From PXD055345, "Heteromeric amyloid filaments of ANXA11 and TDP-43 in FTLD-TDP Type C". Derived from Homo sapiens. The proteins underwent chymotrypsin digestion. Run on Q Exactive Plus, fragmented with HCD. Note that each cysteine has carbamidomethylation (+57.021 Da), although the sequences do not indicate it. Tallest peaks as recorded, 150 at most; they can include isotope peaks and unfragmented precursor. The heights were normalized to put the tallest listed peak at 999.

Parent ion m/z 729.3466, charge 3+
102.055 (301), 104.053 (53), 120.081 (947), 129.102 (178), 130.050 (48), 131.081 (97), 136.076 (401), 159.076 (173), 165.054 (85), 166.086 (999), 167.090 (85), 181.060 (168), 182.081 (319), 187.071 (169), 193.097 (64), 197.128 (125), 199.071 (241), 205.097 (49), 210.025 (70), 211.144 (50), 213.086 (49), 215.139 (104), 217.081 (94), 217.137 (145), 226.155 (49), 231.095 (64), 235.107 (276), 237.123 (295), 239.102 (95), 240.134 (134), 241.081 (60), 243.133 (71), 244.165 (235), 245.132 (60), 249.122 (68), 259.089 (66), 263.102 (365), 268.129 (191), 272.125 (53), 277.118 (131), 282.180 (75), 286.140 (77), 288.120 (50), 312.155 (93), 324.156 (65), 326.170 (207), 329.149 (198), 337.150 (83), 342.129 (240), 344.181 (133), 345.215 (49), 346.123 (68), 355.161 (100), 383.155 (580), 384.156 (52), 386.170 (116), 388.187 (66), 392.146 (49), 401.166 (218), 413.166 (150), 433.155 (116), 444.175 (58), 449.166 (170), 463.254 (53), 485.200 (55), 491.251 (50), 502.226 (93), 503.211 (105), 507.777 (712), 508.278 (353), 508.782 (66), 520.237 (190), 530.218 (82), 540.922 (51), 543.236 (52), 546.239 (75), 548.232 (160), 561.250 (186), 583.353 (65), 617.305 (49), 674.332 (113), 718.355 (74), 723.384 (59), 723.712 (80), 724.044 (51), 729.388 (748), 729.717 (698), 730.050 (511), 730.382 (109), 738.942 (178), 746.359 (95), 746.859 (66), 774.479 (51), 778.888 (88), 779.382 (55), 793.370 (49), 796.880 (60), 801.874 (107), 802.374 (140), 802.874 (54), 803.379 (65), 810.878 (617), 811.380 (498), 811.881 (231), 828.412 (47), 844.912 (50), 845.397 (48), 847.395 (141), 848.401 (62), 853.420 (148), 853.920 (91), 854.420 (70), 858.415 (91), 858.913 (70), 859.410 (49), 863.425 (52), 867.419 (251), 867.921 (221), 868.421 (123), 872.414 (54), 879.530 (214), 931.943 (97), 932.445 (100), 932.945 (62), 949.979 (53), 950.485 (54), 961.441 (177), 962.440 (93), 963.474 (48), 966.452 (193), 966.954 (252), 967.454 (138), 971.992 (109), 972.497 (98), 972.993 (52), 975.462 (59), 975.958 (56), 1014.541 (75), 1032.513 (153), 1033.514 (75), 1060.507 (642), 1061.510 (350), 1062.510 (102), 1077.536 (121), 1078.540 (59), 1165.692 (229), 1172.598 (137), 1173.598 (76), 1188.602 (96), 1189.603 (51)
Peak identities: y1 (166.086); y2 (237.123); y3 (324.156); b2 (245.132); b5 (617.305); b6 (718.355); b7 (847.395); b8 (961.441); b9 (1060.507); b10 (1188.602); b13 2+ (746.359); b14 2+ (810.878); b15 2+ (867.419); b16 2+ (931.943); b17 2+ (975.462); b14-H2O 2+ (801.874); b15-H2O 2+ (858.415); b17-H2O 2+ (966.452); b17-NH3 2+ (966.954); a2 (217.137); a9 (1032.513); internal ESA (288.120); internal SEE (346.123); internal SSEE (433.155); Imm-E (102.055); Imm-M (104.053); Imm-F (120.081); y1 13C (167.090); b13 2+ 13C (746.859); b14-H2O 2+ 13C (802.374); b14-H2O 2+ 13C2 (802.874); b14-H2O 2+ 13C3 (803.379); b14 2+ 13C (811.380); b14 2+ 13C2 (811.881); b7 13C (848.401); b15-H2O 2+ 13C (858.913); b15-H2O 2+ 13C2 (859.410); b15 2+ 13C (867.921); b15 2+ 13C2 (868.421); b16 2+ 13C (932.445); b16 2+ 13C2 (932.945); b8 13C (962.440); b17-NH3 2+ 13C (967.454); b17 2+ 13C (975.958); a9 13C (1033.514); b9 13C (1061.510); b9 13C2 (1062.510); b10 13C (1189.603)
Ranking:
#1 MISRETENVKSSEEIESAF - very high, 99%
Elemental formula: C91H148N24O36S
Mass error: -1.3 ppm
Matched intensity: 39%
Cleavages seen: 13 of 18
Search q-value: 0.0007
Source protein: Spectrin alpha chain, non-erythrocytic 1 (SPTAN1, Q13813)
Position in protein: 2395-2413
Organism: Homo sapiens
Precursor neutral mass: 2185.018 Da
Residues whose order the peaks leave open: M1-I2, S3-E5, S11-E13